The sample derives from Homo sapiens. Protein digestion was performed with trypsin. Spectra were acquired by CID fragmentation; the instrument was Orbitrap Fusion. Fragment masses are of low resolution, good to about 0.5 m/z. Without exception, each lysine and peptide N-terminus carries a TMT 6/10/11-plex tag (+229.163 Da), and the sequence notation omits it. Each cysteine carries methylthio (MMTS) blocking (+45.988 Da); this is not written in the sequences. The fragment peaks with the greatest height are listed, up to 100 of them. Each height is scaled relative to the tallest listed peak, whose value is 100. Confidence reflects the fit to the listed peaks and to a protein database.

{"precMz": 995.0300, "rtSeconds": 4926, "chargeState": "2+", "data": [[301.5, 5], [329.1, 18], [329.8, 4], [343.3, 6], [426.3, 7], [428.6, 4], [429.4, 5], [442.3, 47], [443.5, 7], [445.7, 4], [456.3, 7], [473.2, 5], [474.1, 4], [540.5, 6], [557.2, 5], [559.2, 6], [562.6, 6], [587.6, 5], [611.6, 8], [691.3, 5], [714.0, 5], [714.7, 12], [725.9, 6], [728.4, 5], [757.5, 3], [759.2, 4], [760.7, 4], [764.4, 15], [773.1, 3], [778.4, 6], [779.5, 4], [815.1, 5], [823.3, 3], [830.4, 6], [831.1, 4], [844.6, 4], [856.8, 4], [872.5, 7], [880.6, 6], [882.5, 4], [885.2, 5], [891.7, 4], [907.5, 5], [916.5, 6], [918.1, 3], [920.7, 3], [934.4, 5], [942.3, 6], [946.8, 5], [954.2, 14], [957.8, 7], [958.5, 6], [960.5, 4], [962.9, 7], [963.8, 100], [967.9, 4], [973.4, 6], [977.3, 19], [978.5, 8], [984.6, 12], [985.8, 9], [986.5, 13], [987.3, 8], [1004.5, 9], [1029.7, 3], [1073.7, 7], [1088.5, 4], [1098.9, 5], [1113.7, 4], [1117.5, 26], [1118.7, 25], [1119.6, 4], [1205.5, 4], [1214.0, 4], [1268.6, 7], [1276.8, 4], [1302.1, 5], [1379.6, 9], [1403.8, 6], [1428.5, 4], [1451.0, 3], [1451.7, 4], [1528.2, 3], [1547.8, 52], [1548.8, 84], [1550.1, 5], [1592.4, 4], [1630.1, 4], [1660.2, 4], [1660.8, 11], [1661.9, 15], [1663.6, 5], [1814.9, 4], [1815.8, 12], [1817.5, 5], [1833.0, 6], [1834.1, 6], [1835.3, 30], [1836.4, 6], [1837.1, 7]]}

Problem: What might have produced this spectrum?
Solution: VIPACLPSPNYVVADR, 0.98

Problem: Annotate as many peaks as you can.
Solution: b1 (329.1), b2 (442.3), b2 isotope (443.5), b6 (872.5), y8-NH3 (916.5), y10 (1117.5), y12 (1379.6), y14 (1547.8), y15 (1660.8), b15 (1814.9)

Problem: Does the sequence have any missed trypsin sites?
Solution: It has none.

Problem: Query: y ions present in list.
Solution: y10, y12, y14 and y15.